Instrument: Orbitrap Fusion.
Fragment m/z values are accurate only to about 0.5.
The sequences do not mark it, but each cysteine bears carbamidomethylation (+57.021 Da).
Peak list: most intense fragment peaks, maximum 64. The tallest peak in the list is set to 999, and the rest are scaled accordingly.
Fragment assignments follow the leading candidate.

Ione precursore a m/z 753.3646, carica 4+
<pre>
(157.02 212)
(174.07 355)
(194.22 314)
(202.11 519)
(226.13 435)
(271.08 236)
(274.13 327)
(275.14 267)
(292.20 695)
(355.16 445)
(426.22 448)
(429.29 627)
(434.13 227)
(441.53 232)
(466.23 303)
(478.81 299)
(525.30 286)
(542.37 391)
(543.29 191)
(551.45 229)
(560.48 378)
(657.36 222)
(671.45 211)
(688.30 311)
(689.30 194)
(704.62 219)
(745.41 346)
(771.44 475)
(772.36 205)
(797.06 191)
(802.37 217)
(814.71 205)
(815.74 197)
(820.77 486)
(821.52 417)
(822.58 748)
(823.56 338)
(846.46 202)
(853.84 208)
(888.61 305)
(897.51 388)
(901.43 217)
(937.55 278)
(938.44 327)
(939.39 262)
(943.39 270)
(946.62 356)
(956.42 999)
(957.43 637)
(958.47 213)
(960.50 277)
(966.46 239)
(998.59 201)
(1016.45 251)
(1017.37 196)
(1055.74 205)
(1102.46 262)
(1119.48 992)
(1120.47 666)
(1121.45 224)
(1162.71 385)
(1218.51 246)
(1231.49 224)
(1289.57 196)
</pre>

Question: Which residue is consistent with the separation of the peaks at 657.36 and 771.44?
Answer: That is a gap of 114.08, so it matches asparagine (N) (residue mass 114.04).

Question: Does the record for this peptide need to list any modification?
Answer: Yes - a heavy SILAC label on K14 and a heavy SILAC label on K28.

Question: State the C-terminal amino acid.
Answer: Lysine, symbol K.

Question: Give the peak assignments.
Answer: 292.20 is y2 +HK(+8) | 429.29 is y3 +H | 542.37 is y4 +I | 657.36 is y5 +D | 771.44 is y6 +N | 956.42 is y8 +GQ | 478.81 is y8(2+) | 1119.48 is y9 +Y | 560.48 is y9(2+) | 1218.51 is y10 +V | 1289.57 is y11 +A | 822.58 is y14(2+) +PQE | 1055.74 is y19(2+) | 820.77 is y23(3+) | 853.84 is y24(3+) +V | 966.46 is y27(3+) +SSY | 202.11 is b2 +NS | 688.30 is b6 | 745.41 is b7 +G | 802.37 is b8 +G | 901.43 is b9 +V | 1016.45 is b10 +D | 1231.49 is b13 +ASG | 797.06 is b16(2+) +K(+8)PQ | 946.62 is b19(2+) +EAV | 274.13 is y2-H2O | 525.30 is y4-NH3 | 1102.46 is y9-NH3 | 271.08 is b3-H2O | 434.13 is b4-H2O | 174.07 is a2 | 937.55 is b19-H2O(2+) or y26(3+) | 772.36 is y6 13C | 957.43 is y8 13C | 1017.37 is b10 13C | 1120.47 is y9 13C

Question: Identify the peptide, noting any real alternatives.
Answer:
  NSSYVHGGVDASGK(+8)PQEAVYGQNDIHHK(+8) [high]

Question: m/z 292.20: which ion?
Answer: m/z 292.20 is identified as y2, representing the last 2 residues (HK), charge 1+.

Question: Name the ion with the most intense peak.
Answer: The peak at m/z 956.42 is the ion y8, which here means the last 8 residues (GQNDIHHK), charge 1+.

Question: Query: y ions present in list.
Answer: y2, y3, y4, y5, y6, y8, y9, y10, y11, y14, y19, y23, y24 and y27.

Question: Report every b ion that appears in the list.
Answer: b2, b6, b7, b8, b9, b10, b13, b16 and b19.